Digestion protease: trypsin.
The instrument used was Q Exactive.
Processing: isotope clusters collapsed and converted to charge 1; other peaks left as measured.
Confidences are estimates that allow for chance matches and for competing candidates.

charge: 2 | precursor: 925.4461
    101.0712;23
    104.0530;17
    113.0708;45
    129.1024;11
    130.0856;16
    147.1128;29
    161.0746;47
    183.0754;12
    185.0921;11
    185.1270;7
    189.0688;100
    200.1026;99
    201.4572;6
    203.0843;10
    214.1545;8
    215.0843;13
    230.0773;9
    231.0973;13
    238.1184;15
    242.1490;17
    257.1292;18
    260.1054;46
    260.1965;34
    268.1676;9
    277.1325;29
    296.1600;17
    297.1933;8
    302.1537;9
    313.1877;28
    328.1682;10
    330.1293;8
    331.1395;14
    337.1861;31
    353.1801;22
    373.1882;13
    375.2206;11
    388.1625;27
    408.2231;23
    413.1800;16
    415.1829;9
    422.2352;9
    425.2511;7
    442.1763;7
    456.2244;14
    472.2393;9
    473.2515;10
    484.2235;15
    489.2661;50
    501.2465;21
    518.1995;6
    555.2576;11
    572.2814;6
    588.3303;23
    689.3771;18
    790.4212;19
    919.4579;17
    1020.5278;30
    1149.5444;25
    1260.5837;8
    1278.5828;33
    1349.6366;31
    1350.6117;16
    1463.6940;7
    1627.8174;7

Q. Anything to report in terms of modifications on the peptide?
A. No reportable modification.

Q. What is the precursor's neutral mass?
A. Subtract 1.00728 from the m/z and multiply the result by 2: 1848.878 Da.

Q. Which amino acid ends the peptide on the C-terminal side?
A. Lysine, written K.

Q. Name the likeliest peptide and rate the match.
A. GMAQLAEETETTVNDIK (0.99)

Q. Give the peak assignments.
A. 101.07 (immonium Q); 104.05 (immonium M); 129.10 (y(1)-H2O); 130.09 (y(1)-NH3); 147.11 (y(1)); 161.07 (a(2)); 185.13 (LA internal); 189.07 (b(2)); 200.10 (AQ internal); 203.08 (MA internal); 214.15 (QL-CO internal); 230.08 (ND internal); 231.10 (ET internal); 242.15 (QL internal); 260.11 (b(3)); 260.20 (y(2)); 313.19 (AQL internal); 330.13 (AEE internal); 331.14 (MAQ internal); 375.22 (y(3)); 388.16 (b(4)); 472.24 (y(4)-NH3); 473.25 (a(5)); 484.22 (b(5)-NH3); 489.27 (y(4)); 501.25 (b(5)); 555.26 (b(6)-NH3); 572.28 (b(6)); 588.33 (y(5)); 689.38 (y(6)); 790.42 (y(7)); 919.46 (y(8)); 1020.53 (y(9)); 1149.54 (y(10)); 1260.58 (y(11)-H2O); 1278.58 (y(11)); 1349.64 (y(12))

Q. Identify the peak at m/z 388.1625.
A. The signal at m/z 388.1625 corresponds to b(4), namely the first 4 residues (GMAQ), charge 1+.

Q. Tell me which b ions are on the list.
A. b2, b3, b4, b5 and b6.

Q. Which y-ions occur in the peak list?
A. y1, y2, y3, y4, y5, y6, y7, y8, y9, y10, y11 and y12.

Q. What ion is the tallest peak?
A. At m/z 189.0688 the ion is b(2), which denotes the first 2 residues (GM), charge 1+.